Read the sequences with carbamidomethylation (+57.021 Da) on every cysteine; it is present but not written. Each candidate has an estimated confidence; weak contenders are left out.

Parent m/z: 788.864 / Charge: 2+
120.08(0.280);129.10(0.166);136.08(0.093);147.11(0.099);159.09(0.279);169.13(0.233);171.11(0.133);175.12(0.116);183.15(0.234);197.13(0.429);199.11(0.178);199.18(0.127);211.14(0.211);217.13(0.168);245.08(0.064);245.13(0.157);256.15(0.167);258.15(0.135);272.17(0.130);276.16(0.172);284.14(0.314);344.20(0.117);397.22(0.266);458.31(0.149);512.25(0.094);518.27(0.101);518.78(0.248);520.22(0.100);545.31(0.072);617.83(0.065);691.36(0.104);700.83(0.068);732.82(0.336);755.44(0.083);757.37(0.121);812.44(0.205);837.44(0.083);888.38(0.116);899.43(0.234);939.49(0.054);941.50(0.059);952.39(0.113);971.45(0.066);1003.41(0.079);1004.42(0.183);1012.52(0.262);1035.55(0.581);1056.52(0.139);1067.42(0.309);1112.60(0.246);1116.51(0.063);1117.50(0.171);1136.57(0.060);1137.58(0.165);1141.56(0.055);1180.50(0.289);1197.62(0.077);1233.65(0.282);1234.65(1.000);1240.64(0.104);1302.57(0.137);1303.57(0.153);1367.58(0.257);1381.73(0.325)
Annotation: y1-H2O (129.10), y1 (147.11), imm(W) (159.09), a2 (183.15), b2 (211.14), y2-H2O (258.15), y2 (276.16), b3 (397.22), y4 (520.22), y8 (952.39), y9-CH4SO (1003.41), y9 (1067.42), y10-CH4SO (1116.51), y10 (1180.50)
Rank 1: LPWLDGM[+15.9949]LDEDEK
Certainty: almost certain
PTMs: oxidation on M7; Molecular formula: C69H105N15O25S; Theoretical neutral mass: 1575.7127 Da; Matched intensity: 22%; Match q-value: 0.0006; Protein: Fructose-bisphosphate aldolase (SMACR_08213, A0A8S8ZDL3); Residues: 119-131; Residues the ladder does not order: L1-P2, G6-D9, E10-D11

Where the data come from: The sample was prepared from Sordaria macrospora. Conditions of this sample: strain: R19027 (wild type); genotype: wild type; genome: PRJNA391581; material: mycelium; time: 7 days; medium: BMM liquid medium; method: trypsin digestion, pH 8. Digest: trypsin.